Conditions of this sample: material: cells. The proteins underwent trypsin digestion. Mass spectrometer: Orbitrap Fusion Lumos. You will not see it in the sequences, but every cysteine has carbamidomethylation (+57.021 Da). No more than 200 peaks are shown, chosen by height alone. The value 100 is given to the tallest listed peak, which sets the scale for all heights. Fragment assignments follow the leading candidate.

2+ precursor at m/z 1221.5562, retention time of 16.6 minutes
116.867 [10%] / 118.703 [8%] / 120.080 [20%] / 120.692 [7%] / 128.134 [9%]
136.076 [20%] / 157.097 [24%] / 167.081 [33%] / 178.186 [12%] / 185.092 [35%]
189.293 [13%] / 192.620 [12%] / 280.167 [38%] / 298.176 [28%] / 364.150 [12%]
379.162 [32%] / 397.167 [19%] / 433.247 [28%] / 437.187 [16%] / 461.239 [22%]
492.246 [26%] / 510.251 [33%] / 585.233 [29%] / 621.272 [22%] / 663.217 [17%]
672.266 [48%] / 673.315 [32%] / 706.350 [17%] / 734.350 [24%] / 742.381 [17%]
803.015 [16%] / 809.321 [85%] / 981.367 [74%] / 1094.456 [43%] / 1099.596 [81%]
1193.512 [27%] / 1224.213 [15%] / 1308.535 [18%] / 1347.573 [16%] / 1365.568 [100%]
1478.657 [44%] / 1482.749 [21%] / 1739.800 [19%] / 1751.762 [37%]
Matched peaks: [(585.233, "y4"), (672.266, "y5"), (809.321, "y6"), (981.367, "y8"), (1094.456, "y9"), (1193.512, "y10"), (1308.535, "y11"), (1365.568, "y12"), (1478.657, "y13"), (1751.762, "y15"), (1347.573, "y12-18"), (397.167, "b4-18"), (510.251, "b5-18"), (673.315, "b6-18"), (157.097, "PS-28 internal"), (167.081, "PS-18 internal"), (185.092, "PS internal"), (280.167, "PSL-18 internal"), (298.176, "PSL internal"), (437.187, "LYC internal"), (461.239, "PSLY internal"), (621.272, "PSLYC internal"), (734.350, "PSLYCL internal"), (136.076, "immonium Y")]
Possible peptides:
1. ETPSLYCLLGDVLGDHSCYDK: 0.99
Modified residues: only the fixed ones
Calculated mass: 2441.0879 Da
Cleavages seen: 10 of 20
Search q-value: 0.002
Precursor neutral mass: 2441.098 Da
Residues whose order the peaks leave open: E1-Y6, C7-L8, G14-D15, C18-K21